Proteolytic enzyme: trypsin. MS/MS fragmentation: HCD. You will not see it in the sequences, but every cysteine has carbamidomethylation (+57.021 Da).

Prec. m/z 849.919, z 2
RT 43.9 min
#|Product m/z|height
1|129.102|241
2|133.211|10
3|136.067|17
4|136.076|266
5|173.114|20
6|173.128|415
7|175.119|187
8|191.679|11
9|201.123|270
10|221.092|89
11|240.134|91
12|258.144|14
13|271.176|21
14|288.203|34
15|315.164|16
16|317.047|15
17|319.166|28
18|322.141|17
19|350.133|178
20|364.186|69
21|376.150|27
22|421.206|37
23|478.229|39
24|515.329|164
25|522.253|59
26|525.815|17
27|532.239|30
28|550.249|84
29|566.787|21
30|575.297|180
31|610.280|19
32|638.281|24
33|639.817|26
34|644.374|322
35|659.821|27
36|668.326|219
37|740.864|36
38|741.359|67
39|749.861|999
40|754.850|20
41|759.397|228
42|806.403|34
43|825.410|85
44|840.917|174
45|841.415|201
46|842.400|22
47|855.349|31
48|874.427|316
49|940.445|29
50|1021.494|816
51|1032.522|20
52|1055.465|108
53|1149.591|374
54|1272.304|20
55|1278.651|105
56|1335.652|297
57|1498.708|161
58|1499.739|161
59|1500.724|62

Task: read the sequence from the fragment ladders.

Neutral mass 1697.823 Da (precursor m/z 849.919, 2+).

Reading from the C-terminal end, the y series starts at water plus a proton (19.018):
y1 175.119: +156.101 = R
y2 288.203: +113.084 = L/I
y4 515.329: +227.126 = a gap that may be A + R, or L/I + N, or Q + V (this step gives no order)
y5 644.374: +129.045 = E
y6 759.397: +115.023 = D
y7 874.427: +115.030 = D
y8 1021.494: +147.067 = F
y9 1149.591: +128.097 = K
y 1335.652: +186.061 = a gap that may be W, or A + D, or E + G (this step gives no order)
y 1498.708: +163.056 = Y
Gap between the last y ion and the whole peptide (MH+): 200.12 = a gap that may be L/I + S, or T + V (this step gives no order)

b series read N-terminus first; origin at a proton (1.007):
b2 201.123: +200.116 = a gap that may be L/I + S, or T + V (this step gives no order)
b3 364.186: +163.063 = Y
b4 421.206: +57.020 = G
b5 550.249: +129.043 = E
b7 825.410: +275.161 = a gap that may be F + K (this step gives no order)
b8 940.445: +115.035 = D
b9 1055.465: +115.020 = D

So far the sequence reads [gap 200.116]YGEKFDDE[gap 227.126]LR, with masses in place of the unread parts. I and L are not distinguished.

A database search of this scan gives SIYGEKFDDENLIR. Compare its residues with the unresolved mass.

SI accounts for the 200.116 gap (calc. 200.116).
NL accounts for the 227.126 gap (calc. 227.127).
Total: 1697.826 Da calculated, 1697.823 Da from the precursor.

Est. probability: 99%
Peak annotations: y12 2+ at 749.861, y8 at 1021.494, a2 at 173.128, y9 at 1149.591, y5 at 644.374, y7 at 874.427, y11 at 1335.652, b2 at 201.123, immonium Y at 136.076, y6 at 759.397, y11 2+ at 668.326, precursor-H2O 2+ M+1 at 841.415, y1 at 175.119, y9 2+ at 575.297, internal-YGE at 350.133, precursor-H2O 2+ at 840.917, y4 at 515.329, y12 at 1498.708, b9 at 1055.465, internal-EK-H2O at 240.134, internal-YG at 221.092, b7 at 825.410, b5 at 550.249, b3 at 364.186, a5 at 522.253, internal-YGEK at 478.229, b4 at 421.206, y13 2+ at 806.403, y2 at 288.203, b5-H2O at 532.239, b8 at 940.445, y11-NH3 2+ at 659.821, y10 2+ at 639.817, y2-NH3 at 271.176, y9-NH3 2+ at 566.787, internal-GEK at 315.164, internal-EK at 258.144